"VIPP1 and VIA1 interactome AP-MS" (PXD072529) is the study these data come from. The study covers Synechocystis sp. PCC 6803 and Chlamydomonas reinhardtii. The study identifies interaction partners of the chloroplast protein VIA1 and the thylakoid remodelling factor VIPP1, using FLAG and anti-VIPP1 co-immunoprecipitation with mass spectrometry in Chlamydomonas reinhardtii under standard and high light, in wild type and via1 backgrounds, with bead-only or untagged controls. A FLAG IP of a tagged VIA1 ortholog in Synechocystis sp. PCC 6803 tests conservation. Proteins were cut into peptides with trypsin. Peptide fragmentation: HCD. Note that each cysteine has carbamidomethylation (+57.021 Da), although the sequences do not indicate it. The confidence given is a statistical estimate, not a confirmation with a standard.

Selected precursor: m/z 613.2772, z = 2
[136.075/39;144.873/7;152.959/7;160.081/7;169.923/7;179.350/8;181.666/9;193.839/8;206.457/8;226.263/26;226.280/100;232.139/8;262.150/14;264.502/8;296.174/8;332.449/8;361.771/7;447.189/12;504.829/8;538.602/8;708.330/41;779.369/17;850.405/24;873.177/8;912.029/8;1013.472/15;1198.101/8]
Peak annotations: 262.150 (y2), 708.330 (y6), 779.369 (y7), 850.405 (y8), 1013.472 (y9), 447.189 (b4), 136.075 (immonium Y)
Suggested sequence: DPYAAPAYDSR
Posterior probability: 99%
Theoretical neutral mass: 1224.5411 Da
Mass error: -1.0 ppm
Explained intensity: 38%
Backbone bonds with an ion: 5 of 10
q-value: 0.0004
From protein: RRM domain-containing protein (CHLRE_17g729150v5, A0A2K3CQV3)
Position in protein: 214-224
Species: Chlamydomonas reinhardtii
Neutral mass: 1224.540 Da